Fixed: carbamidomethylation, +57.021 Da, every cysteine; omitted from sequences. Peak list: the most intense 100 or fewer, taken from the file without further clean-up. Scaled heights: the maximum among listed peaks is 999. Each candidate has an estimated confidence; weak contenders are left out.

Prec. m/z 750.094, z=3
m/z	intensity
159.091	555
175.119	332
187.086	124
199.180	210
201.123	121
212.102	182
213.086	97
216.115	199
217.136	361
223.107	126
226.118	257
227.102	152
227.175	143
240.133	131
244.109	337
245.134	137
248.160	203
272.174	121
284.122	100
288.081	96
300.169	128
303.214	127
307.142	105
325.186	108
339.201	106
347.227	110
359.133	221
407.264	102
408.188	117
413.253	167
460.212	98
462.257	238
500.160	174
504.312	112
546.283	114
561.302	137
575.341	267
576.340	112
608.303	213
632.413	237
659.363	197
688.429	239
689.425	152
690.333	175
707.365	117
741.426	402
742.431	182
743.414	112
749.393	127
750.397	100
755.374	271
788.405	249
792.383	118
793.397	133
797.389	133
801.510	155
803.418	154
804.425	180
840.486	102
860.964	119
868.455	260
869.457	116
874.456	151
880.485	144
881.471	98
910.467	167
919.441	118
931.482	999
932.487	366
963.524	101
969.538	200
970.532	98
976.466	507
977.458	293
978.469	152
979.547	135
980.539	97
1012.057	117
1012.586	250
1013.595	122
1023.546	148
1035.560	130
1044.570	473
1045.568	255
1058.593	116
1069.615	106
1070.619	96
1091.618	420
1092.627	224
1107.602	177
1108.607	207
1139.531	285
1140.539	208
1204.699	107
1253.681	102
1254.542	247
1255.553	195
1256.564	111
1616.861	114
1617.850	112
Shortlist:
#1 KPPPIVPFTNILGALEEEKR (prob. 99%)
Elemental formula: C104H170N26O29 | Calculated mass: 2247.2627 Da | Bonds covered: 12 of 19 | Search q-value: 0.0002 | Observed mass: 2247.260 Da | Order not fixed by the main ion series: K1-P2, P4-V6, P7-N10
Peak assignments: 175.119 y1, 303.214 y2, 561.302 y4, 690.333 y5, 803.418 y6, 874.456 y7, 931.482 y8, 1044.570 y9, 1616.861 y14, 963.524 y17++, 1012.057 y18++, 632.413 b6, 1091.618 b10, 1204.699 b11, 1253.681 y11-H2O, 407.264 internal-PPIV, 932.487 y8 isotope, 1045.568 y9 isotope, 1092.627 b10 isotope
Apparently also in the isolation window: KIWCFGPEGTGPNLLIDVTK (3+), giving 248.160 y2, 347.227 y3, 462.257 y4, 575.341 y5, 792.383 b6, 801.510 y7, 1069.615 y10

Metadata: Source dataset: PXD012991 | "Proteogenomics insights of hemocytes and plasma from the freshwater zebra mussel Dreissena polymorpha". Sample species: Dreissena polymorpha. Enzymatic digestion was performed using trypsin. Data were collected on Q Exactive.